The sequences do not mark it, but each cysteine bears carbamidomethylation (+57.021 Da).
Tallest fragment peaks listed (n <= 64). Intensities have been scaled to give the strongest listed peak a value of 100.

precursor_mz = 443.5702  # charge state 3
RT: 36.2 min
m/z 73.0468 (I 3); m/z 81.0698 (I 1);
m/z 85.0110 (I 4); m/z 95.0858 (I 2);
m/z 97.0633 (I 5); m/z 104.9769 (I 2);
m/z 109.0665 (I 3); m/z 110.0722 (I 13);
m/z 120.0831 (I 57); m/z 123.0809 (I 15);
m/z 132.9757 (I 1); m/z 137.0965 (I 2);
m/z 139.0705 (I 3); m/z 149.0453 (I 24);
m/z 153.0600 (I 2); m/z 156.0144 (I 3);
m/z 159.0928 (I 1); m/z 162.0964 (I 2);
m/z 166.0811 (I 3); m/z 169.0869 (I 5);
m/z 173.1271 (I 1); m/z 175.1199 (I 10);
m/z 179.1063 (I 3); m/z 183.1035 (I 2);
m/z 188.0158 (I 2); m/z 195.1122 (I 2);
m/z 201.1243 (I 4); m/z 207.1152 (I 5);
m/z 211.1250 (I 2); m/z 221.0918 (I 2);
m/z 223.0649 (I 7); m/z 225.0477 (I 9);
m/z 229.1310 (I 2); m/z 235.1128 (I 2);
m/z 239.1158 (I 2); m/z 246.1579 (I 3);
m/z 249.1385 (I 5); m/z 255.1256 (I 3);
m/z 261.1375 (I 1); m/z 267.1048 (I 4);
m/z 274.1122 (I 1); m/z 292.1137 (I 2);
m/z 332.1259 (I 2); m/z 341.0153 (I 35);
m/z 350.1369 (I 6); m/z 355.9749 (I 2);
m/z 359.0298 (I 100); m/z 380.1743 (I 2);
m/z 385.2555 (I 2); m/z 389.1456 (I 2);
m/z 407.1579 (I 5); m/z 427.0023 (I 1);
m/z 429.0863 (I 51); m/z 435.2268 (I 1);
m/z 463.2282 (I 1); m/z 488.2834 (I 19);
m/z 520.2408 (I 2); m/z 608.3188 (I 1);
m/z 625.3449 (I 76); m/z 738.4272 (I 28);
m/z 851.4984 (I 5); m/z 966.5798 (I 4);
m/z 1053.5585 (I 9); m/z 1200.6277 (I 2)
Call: AGFSDIIHELAR
Probability: 99%
Alternatives: n/a
Mods: none
Molecular formula: C59H93N17O18
Calculated mass: 1327.6884 Da
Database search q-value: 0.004
Protein match: Ankyrin repeat domain-containing protein 55 (ANKRD55, Q3KP44)
Protein's organism: Homo sapiens
Neutral mass: 1327.689 Da
Termini: one end was not made by the enzyme
Stretches of unproven order: A1-G2, S4-D5, E9-L10
Ions assigned:
imm H	110.0722
imm F	120.0831
y_1	175.1199
y_2-NH3	229.1310
y_2	246.1579
int. FSD-H2O	332.1259
int. FSD	350.1369
int. GFSD	407.1579
y_4	488.2834
y_5-NH3	608.3188
y_5	625.3449
y_6	738.4272
y_7	851.4984
y_9	1053.5585
y_10	1200.6277

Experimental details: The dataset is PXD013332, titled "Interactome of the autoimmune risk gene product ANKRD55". Sample origin: Homo sapiens. Sample conditions: strain: HEK293; material: cells; genotype: overexpression of FLAG-ANKRD55 isoform 001; extract: total protein extract, FLAG immunoprecipitate; method: nanoLC-MS/MS, LTQ Orbitrap XL, DDA CID. enzyme=trypsin. The spectra were recorded with CID fragmentation.